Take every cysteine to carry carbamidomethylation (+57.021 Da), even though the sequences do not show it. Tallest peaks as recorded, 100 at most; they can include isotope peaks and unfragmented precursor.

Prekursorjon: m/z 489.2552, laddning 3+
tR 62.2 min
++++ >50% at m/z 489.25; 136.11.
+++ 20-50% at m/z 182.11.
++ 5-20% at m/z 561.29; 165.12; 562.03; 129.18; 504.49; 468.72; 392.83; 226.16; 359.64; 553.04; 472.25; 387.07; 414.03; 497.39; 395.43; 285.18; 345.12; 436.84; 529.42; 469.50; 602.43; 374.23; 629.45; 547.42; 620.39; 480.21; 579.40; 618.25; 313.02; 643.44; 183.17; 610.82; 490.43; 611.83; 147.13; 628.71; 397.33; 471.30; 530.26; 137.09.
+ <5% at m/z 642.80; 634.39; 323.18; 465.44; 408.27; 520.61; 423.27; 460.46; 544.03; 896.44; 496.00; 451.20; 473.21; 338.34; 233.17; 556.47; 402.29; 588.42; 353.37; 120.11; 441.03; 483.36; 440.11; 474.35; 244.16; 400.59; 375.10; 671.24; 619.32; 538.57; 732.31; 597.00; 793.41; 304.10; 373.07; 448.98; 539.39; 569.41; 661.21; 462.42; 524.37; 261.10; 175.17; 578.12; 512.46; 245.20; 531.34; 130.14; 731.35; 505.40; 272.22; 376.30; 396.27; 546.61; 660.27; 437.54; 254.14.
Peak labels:
* 182.11 = y1 +Y
* 345.12 = y2 +Y
* 323.18 = b3 +KPP
* 395.43 = b7++
* 468.72 = b8++ +M[Oxidation]
* 313.02 = b8+++
* 504.49 = b9++ +A
* 561.29 = b10++ +N
* 226.16 = b2 or b4++
* 136.11 = imm(Y)
Candidate: KPPKPQLM[Oxidation]ANYY
Assignment confidence: near certain, 98%
Modified residues: oxidation on M8 | Calculated monoisotopic mass: 1464.7435 Da | Error: +0.2 ppm | Matched intensity: 25% | Protein match: Eukaryotic translation initiation factor 3 subunit A (Eif3a, P23116) | Position in protein: 265-276 | Organism: Mus musculus | Observed mass: 1464.744 Da | Termini: one end was not made by the enzyme | Order not shown by the fragments: K1-P3, K4-L7

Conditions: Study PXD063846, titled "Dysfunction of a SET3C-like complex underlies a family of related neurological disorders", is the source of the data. Sample species: Mus musculus. Proteolysis: trypsin. The technique used to fragment the peptides was HCD. Fragment tolerance: 0.5 m/z.